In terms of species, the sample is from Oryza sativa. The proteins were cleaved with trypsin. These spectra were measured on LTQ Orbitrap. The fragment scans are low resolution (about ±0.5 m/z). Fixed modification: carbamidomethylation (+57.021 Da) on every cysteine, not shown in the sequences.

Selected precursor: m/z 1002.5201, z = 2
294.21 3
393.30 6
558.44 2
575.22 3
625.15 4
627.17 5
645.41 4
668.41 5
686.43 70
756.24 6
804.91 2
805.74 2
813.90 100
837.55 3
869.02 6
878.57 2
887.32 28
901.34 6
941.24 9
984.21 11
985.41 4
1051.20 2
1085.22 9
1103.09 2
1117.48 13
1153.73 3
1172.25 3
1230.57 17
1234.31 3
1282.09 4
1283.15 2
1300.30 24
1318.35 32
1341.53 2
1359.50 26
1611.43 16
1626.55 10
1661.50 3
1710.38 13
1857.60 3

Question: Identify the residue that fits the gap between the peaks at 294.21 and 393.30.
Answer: The two peaks differ by 99.09; this matches valine (V), residue mass 99.07.

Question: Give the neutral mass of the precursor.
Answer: Evaluating 2 × (m/z − 1.00728) gives 2003.026 Da.

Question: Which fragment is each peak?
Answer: 294.21 -> y2 +FK | 393.30 -> y3 +V | 686.43 -> y6 +PPV | 901.34 -> y8 +SQ | 1117.48 -> y10 +DT | 1230.57 -> y11 +I | 1359.50 -> y12 +E | 1626.55 -> y15 +PGI | 813.90 -> y15^2 | 645.41 -> b6 | 887.32 -> b8 +EI | 1318.35 -> b12 | 1611.43 -> b15 +PPV | 1710.38 -> b16 +V | 668.41 -> y6-18 | 1341.53 -> y12-18 | 804.91 -> y15-18^2 | 627.17 -> b6-18 | 756.24 -> b7-18 | 984.21 -> b9-18 | 1085.22 -> b10-18 | 1172.25 -> b11-18 | 1300.30 -> b12-18

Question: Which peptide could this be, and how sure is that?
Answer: ETFPGIEIDTSQPPVVFK [99%]

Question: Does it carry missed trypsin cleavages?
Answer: None were missed.